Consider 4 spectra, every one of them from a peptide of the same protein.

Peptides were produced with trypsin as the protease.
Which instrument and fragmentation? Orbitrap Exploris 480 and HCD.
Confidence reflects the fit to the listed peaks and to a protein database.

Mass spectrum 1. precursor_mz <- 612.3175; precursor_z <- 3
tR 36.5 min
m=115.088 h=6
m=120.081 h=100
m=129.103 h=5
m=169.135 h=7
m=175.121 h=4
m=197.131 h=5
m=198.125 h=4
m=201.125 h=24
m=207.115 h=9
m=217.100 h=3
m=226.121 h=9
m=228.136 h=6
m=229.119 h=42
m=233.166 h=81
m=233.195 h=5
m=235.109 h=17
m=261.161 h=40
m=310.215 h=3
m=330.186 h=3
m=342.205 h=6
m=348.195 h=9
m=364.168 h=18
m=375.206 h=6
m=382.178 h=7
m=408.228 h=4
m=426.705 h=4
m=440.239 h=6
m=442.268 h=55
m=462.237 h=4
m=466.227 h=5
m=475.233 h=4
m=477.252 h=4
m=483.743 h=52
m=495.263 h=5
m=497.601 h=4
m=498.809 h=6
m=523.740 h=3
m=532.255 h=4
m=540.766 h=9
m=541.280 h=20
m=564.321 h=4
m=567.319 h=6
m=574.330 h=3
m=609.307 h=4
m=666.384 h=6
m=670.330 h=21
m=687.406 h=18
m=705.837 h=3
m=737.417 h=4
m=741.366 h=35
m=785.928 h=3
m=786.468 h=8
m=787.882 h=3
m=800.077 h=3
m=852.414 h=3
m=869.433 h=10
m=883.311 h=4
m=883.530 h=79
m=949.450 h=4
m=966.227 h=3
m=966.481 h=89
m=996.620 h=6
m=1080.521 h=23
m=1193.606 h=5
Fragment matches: y1+ +R = 175.121, y4+ +GHA = 440.239, y5+ +T = 541.280, y6+ +E = 670.330, y7+ +A = 741.366, y8+ +Q = 869.433, y9+ +P = 966.481, y9++ = 483.743, y10+ +N = 1080.521, y10++ = 540.766, y11+ +L = 1193.606, b2+ +FL = 261.161, b3+ +F = 408.228, b4+ +S = 495.263, y8-NH3++ = 426.705, y9-NH3+ = 949.450, y9-NH3++ = 475.233, y10-NH3++ = 532.255, y13-NH3++ = 705.837, b4-H2O+ = 477.252, a2+ = 233.166, PQ-CO internal = 198.125, FS-CO internal = 207.115, FS-H2O internal = 217.100, PQ internal = 226.121, LN internal = 228.136, FS internal = 235.109, LFS internal = 348.195, FSF-H2O internal = 364.168, FLN internal = 375.206, FSF internal = 382.178, SFLN internal = 462.237, imm(F) = 120.081
Best hit: FLFSFLNPQAETGHAR - 0.99
Further peaks fit a co-eluting peptide: DLLPVLEQVAK/2 at m/z 612.87, with b2+ = 229.119, b3+ = 342.205, y6+ = 687.406, y8+ = 883.530, y9+ = 996.620

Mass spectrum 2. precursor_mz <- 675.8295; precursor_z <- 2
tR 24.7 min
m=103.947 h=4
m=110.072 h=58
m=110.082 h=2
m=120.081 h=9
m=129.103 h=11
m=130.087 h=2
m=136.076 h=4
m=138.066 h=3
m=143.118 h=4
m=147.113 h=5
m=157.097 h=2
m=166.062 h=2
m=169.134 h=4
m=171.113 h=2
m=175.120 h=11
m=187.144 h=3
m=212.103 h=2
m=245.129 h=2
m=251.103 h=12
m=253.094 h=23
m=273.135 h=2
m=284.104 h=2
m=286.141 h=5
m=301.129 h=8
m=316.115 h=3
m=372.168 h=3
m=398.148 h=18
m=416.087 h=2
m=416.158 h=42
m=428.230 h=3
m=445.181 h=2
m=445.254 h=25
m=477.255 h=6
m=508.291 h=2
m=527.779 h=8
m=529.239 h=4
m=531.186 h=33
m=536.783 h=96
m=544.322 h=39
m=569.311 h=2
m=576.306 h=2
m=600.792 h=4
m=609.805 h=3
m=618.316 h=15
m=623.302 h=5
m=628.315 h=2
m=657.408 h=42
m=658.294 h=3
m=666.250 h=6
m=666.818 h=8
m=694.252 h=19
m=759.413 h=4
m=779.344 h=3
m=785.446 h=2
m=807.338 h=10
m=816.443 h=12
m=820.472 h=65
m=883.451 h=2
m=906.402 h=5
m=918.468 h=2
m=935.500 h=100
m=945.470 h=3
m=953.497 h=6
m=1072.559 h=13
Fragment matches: y1+ +R = 175.120, y4+ +GNV = 445.254, y5+ +V = 544.322, y6+ +I = 657.408, y7+ +Y = 820.472, y8+ +D = 935.500, y9+ +H = 1072.559, y9++ = 536.783, y10++ +Y = 618.316, b3+ +DYH = 416.158, b4+ +D = 531.186, b5+ +Y = 694.252, b6+ +I = 807.338, b7+ +V = 906.402, y4-NH3+ = 428.230, y8-NH3+ = 918.468, y9-H2O++ = 527.779, y10-NH3++ = 609.805, b3-H2O+ = 398.148, a2+ = 251.103, a6+ = 779.344, p-H2O++ = 666.818, VG-CO internal = 129.103, VG internal = 157.097, HD internal = 253.094, YH-CO internal = 273.135, YH internal = 301.129, imm(H) = 110.072, imm(Y) = 136.076
Best hit: DYHDYIVGNVR - 0.99

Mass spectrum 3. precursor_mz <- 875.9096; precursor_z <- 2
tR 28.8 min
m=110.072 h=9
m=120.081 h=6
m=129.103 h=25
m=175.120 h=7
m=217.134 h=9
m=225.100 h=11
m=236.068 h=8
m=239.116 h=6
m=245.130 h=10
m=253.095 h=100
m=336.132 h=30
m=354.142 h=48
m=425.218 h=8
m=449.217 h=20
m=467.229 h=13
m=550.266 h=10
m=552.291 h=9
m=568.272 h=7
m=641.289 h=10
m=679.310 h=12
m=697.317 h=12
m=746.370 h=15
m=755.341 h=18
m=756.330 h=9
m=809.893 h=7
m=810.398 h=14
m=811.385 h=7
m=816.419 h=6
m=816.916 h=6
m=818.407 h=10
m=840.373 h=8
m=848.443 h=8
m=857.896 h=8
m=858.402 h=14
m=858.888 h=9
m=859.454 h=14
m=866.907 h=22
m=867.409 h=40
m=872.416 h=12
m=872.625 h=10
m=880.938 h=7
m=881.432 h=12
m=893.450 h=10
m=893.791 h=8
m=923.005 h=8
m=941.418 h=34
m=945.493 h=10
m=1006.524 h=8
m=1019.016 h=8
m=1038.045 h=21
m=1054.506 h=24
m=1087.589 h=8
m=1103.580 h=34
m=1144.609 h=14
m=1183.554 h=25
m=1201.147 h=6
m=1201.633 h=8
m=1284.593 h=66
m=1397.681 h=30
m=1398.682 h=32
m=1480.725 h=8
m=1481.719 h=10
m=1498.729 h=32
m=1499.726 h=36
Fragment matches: y1+ +R = 175.120, y3+ +SY = 425.218, y5+ +SE = 641.289, y6+ +N = 755.341, y7+ +W = 941.418, y8+ +L = 1054.506, y9+ +E = 1183.554, y10+ +T = 1284.593, y11+ +I = 1397.681, y12+ +T = 1498.729, y13++ +H = 818.407, b2+ +DH = 253.095, b3+ +T = 354.142, b4+ +I = 467.229, b5+ +T = 568.272, b6+ +E = 697.317, b7+ +L = 810.398, y12-H2O+ = 1480.725, y12-NH3+ = 1481.719, y13-NH3++ = 809.893, b3-H2O+ = 336.132, b4-H2O+ = 449.217, b5-H2O+ = 550.266, b6-H2O+ = 679.310, a2+ = 225.100, p-H2O++ = 866.907, p-NH3++ = 867.409, HT internal = 239.116, imm(H) = 110.072, y11+ M+1 = 1398.682, y12+ M+1 = 1499.726
Best hit: DHTITELWNSESYR - 0.99

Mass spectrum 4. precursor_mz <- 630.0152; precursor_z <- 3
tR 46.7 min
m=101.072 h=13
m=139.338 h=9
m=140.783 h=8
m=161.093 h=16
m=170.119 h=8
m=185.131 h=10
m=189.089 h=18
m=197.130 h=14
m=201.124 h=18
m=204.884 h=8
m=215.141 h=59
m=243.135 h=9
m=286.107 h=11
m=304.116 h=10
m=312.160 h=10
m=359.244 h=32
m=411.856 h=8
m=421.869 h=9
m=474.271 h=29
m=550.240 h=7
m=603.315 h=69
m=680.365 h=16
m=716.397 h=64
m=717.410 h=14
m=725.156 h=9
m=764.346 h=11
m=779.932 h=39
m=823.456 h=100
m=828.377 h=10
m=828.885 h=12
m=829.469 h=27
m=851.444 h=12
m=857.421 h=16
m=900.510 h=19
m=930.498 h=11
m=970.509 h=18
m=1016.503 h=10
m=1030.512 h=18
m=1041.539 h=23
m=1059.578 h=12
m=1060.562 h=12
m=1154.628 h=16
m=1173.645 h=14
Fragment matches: y3+ +LAR = 359.244, y4+ +D = 474.271, y5+ +E = 603.315, y6+ +L = 716.397, y7+ +L = 829.469, y8+ +A = 900.510, y13++ = 779.932, y14++ +S = 823.456, b2+ +EI = 243.135, b3-H2O+ = 312.160, b7-H2O+ = 857.421, b8-H2O+ = 970.509, b9-H2O+ = 1041.539, b10-H2O+ = 1154.628, a2+ = 215.141, LA internal = 185.131, IS internal = 201.124
Best hit: EISPERYLALLEDLAR - 0.99

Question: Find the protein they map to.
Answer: Radical SAM protein (C3Y92_18790, A0A4V0YRB0, Solidesulfovibrio carbinolicus).

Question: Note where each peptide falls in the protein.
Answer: FLFSFLNPQAETGHAR (37-52), EISPERYLALLEDLAR (93-108), DYHDYIVGNVR (356-366), DHTITELWNSESYR (367-380).

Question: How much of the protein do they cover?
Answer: Out of 404 residues, 57; that is 14%.